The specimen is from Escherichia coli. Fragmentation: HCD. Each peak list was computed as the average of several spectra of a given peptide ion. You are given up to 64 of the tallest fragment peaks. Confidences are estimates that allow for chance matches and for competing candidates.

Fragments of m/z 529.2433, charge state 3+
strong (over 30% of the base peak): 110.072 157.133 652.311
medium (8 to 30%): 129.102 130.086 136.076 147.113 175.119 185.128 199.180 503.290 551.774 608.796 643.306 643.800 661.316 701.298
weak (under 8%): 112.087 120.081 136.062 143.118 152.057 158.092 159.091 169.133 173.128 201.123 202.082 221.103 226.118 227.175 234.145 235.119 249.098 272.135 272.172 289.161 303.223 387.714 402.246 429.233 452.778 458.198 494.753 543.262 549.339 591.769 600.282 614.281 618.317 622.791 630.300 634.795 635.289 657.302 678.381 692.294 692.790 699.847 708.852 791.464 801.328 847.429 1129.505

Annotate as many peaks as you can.
175.119 y1 +R, 289.161 y2 +N, 402.246 y3 +L, 503.290 y4 +T, 618.317 y5 +D, 387.714 y6(2+) +R, 701.298 y11(2+), 185.128 b2 +AL, 158.092 y1-NH3, 272.135 y2-NH3, 429.233 y7-H3PO4(2+), 494.753 y8-H3PO4(2+), 551.774 y9-H3PO4(2+), 608.796 y10-H3PO4(2+), 652.311 y11-H3PO4(2+), 692.294 y11-H2O(2+), 692.790 y11-NH3(2+), 708.852 y12-H3PO4(2+), 157.133 a2, 173.128 int(LS-CO), 201.123 int(LS), 202.082 int(SN), 112.087 R-NH3 immonium

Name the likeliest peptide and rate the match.
1. ALSNNMT[Phospho]RDTLNR | 99%